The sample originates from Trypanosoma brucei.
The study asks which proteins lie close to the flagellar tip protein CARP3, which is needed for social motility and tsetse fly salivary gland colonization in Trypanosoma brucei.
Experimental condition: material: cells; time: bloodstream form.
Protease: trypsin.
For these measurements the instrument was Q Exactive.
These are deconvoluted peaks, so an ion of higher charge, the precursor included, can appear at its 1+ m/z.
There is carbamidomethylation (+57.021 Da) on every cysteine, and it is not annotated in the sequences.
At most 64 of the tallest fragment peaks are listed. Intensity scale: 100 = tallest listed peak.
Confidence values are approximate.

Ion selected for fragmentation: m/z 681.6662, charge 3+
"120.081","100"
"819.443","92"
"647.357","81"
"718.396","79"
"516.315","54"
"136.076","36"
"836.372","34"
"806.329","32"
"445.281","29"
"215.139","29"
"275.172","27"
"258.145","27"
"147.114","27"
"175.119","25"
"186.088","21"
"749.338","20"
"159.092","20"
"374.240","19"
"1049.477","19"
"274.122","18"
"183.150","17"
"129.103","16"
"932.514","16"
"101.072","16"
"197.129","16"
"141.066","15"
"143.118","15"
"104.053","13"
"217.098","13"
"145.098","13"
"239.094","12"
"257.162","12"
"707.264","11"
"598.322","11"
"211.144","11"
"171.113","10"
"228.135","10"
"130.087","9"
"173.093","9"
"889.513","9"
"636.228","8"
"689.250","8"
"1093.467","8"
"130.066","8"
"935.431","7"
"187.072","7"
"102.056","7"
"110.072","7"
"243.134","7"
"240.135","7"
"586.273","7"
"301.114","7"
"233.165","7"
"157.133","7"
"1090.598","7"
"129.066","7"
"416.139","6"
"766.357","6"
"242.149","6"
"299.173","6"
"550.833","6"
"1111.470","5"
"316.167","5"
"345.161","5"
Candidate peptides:
  GGADDGYAVFSALTAMAAVQK 99%
Share of listed intensity explained: 76%; Cleavages seen: 16 of 20; From protein: Peptidase M20/M25/M40, putative (Tb06.28F21.350, Q581E8); Residues: 129-149; Protein's organism: Trypanosoma brucei; Precursor neutral mass: 2041.977 Da; Order not fixed by the main ion series: G1-A3, G6-Y7, S11-A12
Peaks accounted for: immonium F = 120.081, y8 = 819.443, y6 = 647.357, y7 = 718.396, y5 = 516.315, immonium Y = 136.076, b9 = 806.329, y4 = 445.281, LT internal = 215.139, y2 = 275.172, y2-NH3 = 258.145, y1 = 147.114, b3 = 186.088, y3 = 374.240, AMA internal = 274.122, y1-H2O = 129.103, y9 = 932.514, immonium Q = 101.072, LT-H2O internal = 197.129, AV-CO internal = 143.118, immonium M = 104.053, TA-CO internal = 145.098, y2-H2O = 257.162, b8 = 707.264, AV internal = 171.113, VQ internal = 228.135, y1-NH3 = 130.087, TA internal = 173.093, b7 = 636.228, b8-H2O = 689.250, b12-H2O = 1093.467, AD internal = 187.072, b4 = 301.114, y11 = 1090.598, GA internal = 129.066, b5 = 416.139, AAV internal = 242.149, AVQ internal = 299.173, b12 = 1111.470, AMAA internal = 345.161